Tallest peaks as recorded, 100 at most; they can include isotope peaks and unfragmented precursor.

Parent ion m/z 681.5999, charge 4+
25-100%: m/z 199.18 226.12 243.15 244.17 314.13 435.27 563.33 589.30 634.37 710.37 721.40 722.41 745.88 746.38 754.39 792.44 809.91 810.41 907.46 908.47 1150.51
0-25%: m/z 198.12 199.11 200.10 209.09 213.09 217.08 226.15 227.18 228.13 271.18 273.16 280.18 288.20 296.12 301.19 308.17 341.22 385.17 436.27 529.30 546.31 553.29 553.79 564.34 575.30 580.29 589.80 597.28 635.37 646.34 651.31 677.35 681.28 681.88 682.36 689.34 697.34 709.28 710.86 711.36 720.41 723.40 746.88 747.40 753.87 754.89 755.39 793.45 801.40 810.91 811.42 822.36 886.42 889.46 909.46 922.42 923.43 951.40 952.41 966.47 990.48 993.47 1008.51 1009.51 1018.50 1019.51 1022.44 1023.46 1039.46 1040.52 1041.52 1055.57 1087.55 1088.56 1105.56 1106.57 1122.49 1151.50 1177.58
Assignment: ILNKPEDETHLEAQPTDASAQFIR - 99%
Modified residues: none
Molecular formula: C118H187N33O41
Mass error: +5.2 ppm
Backbone bonds with an ion: 15 of 23
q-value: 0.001
Protein: Glycosylation-dependent cell adhesion molecule 1 (GLYCAM1, P80195)
Protein's organism: Bos taurus
Precursor neutral mass: 2722.370 Da
Annotated peaks: 907.46 [y8]; 721.40 [y6]; 634.37 [y5]; 563.33 [y4]; 792.44 [y7]; 809.91 [b14(2+)]; 810.41 [b14(2+)+i]; 226.12 [internal QP]; 745.88 [b13(2+)]; 435.27 [y3]; 243.15 [internal NK]; 199.18 [a2]; 746.38 [b13(2+)+i]; 908.47 [y8+i]; 710.37 [b12(2+)]; 589.30 [b10(2+)]; 722.41 [y6+i]; 314.13 [internal PTD]; 710.86 [b12(2+)+i]; 635.37 [y5+i]; 227.18 [b2]; 296.12 [internal PTD-18]; 810.91 [b14(2+)+2i]; 564.34 [y4+i]; 1008.51 [y9]; 1040.52 [b9]; 1087.55 [y10-18]; 546.31 [y4-17]; 709.28 [internal PEDETH]; 288.20 [y2]; 553.29 [y10(2+)]; 1088.56 [y10-18+i]; 1009.51 [y9+i]; 746.88 [b13(2+)+2i]; 341.22 [b3]; 589.80 [b10(2+)+i]; 801.40 [b14-17(2+)]; 889.46 [y8-18]; 993.47 [b18-17(2+)]; 553.79 [y10(2+)+i]; 1105.56 [y10]; 200.10 [internal AQ]; 199.11 [internal PT]; 1041.52 [b9+i]; 580.29 [b10-18(2+)]; 677.35 [p-17(4+)]; 436.27 [y3+i]; 217.08 [internal TD]; 811.42 [b14(2+)+3i]; 226.15 [b4-18(2+)]; 385.17 [internal PTDA]; 271.18 [y2-17]; 966.47 [b17(2+)]; 228.13 [internal LN]; 1177.58 [b10]; 697.34 [b19(3+)]; 198.12 [internal QP-28]

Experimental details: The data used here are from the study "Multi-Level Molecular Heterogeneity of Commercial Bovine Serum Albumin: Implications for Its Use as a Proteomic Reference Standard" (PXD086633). Source species: Bos taurus. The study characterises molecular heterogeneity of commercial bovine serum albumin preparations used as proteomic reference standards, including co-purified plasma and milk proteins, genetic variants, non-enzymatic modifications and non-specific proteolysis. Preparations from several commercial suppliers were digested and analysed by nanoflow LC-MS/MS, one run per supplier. The sample: material: commercial serum albumin preparation; commercial source: Sigma-Aldrich; extract: reduced, carbamidomethylated, trypsin digest. Protease: trypsin. The spectra come from Q Exactive, and fragmentation was by HCD.